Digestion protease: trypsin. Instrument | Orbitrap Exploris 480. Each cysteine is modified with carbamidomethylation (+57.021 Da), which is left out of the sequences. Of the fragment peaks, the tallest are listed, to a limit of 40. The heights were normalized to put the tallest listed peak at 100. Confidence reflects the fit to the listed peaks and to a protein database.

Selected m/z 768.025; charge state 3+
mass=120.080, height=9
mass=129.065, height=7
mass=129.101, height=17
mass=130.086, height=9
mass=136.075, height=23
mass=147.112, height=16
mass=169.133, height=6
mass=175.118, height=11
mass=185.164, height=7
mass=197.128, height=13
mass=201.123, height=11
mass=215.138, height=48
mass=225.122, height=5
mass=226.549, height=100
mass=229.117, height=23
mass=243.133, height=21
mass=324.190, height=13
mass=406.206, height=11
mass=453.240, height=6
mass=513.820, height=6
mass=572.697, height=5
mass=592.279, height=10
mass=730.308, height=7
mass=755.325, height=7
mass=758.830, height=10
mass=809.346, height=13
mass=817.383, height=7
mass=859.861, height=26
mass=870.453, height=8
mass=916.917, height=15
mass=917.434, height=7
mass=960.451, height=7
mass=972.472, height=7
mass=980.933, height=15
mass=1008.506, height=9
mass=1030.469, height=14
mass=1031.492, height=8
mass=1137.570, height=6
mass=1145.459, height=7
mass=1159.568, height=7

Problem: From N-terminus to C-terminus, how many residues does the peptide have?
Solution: Peptide length = 20 residues.

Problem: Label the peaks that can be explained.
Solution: 147.11 (y1+ +K), 406.21 (y3+ +CV), 592.28 (y5+ +AD), 755.33 (y6+ +Y), 1145.46 (y9+ +CET), 730.31 (y12++ +GEK), 758.83 (y13++ +G), 809.35 (y14++ +T), 859.86 (y15++ +T), 980.93 (y17++ +EI), 1030.47 (y18++ +V), 243.13 (b2+ +EI), 129.10 (y1-H2O+), 130.09 (y1-NH3+), 225.12 (b2-H2O+), 324.19 (b3-H2O+), 453.24 (b4-H2O+), 215.14 (a2+), 201.12 (internal-VE-CO), 229.12 (internal-VE), 136.08 (immonium Y)

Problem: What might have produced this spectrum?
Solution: EIVEITTGGEKCETYADCVK, probability 0.99

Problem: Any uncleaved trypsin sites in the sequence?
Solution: Yes, 1; the enzyme did not cut after K11.